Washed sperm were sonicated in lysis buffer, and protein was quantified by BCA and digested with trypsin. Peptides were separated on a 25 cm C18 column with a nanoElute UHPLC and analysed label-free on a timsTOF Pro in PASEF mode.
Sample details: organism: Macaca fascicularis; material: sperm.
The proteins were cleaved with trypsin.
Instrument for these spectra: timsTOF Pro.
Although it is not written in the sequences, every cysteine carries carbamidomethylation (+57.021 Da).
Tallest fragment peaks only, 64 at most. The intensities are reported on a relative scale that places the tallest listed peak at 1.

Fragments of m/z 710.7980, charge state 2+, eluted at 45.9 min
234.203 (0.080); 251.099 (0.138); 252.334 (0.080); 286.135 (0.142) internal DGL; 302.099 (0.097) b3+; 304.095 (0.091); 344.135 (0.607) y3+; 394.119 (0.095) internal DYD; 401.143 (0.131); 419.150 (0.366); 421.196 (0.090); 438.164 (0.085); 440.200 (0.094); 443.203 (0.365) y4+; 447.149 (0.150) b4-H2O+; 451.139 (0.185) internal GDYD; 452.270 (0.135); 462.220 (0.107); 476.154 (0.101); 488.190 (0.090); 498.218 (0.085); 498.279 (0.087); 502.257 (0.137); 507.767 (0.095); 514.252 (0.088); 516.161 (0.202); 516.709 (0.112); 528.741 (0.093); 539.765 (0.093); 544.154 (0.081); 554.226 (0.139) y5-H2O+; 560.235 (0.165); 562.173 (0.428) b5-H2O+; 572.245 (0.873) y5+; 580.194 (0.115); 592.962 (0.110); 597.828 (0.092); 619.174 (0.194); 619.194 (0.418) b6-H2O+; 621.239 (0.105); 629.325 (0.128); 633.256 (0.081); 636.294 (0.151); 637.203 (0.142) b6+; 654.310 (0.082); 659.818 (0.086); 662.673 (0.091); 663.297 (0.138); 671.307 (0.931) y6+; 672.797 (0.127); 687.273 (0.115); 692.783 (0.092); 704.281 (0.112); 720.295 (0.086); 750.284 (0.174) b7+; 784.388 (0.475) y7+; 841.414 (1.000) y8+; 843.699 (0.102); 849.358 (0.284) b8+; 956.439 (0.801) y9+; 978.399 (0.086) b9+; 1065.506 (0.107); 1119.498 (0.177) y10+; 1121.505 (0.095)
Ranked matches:
#1 EGDYDGLVEVMGH (99%)
Molecular formula: C60H89N15O23S | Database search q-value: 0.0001 | Peptide ends: one end was not made by the enzyme | Residues whose order the peaks leave open: E1-D3, M11-H13